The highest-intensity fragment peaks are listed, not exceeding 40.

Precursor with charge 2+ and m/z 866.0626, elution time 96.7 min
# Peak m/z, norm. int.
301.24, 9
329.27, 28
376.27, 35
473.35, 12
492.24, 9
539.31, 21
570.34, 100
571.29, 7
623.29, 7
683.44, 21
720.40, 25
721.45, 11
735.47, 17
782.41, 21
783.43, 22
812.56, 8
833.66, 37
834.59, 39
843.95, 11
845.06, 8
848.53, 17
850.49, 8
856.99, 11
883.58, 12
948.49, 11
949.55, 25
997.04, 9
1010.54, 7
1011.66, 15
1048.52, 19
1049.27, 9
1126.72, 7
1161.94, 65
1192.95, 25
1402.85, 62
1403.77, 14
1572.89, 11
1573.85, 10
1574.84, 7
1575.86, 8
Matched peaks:
mz,ion
376.27,y1 +K[TMT6plex]
473.35,y2 +P
570.34,y3 +P
683.44,y4 +L
812.56,y5 +E
883.58,y6 +A
1402.85,y11
329.27,b1 +[TMT6plex]-V
539.31,b3 +PL
735.47,b5 +PV
848.53,b6 +I
1048.52,b8 +AE
301.24,a1
856.99,parent-H2O^2+
571.29,y3 13C
1403.77,y11 13C
Leading candidate: [TMT6plex]-VPLPVIAELPPK[TMT6plex] (99%)
PTMs: a TMT 6/10/11-plex tag on the N-terminus and a TMT 6/10/11-plex tag on K12
Calculated monoisotopic mass: 1730.1112 Da
Error: -0.3 ppm
Matched intensity: 49%
Cleavages seen: 9 of 11
Specificity: one end was not made by the enzyme

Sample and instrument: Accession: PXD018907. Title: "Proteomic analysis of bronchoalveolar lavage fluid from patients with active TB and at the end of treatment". The sample was taken from Homo sapiens. BALF supernatant filtered, concentrated, albumin/IgG depleted, acetone precipitated, FASP trypsin digestion, TMT 10-plex labelling, pooled, C18 StageTip high-pH fractionation (10 fractions); nanoLC C18, Orbitrap Fusion Lumos, positive DDA SPS-MS3. Conditions of this sample: material: bronchoalveolar lavage fluid supernatant; mixed groups: active TB pretreatment and end of treatment in one TMT set; extract: albumin and IgG depleted, C18 StageTip fractionated peptides; fraction: fraction 8. The proteins had been digested by trypsin. The instrument was Orbitrap Fusion Lumos, and the fragmentation method was CID. Fragment masses are of low resolution, good to about 0.5 m/z.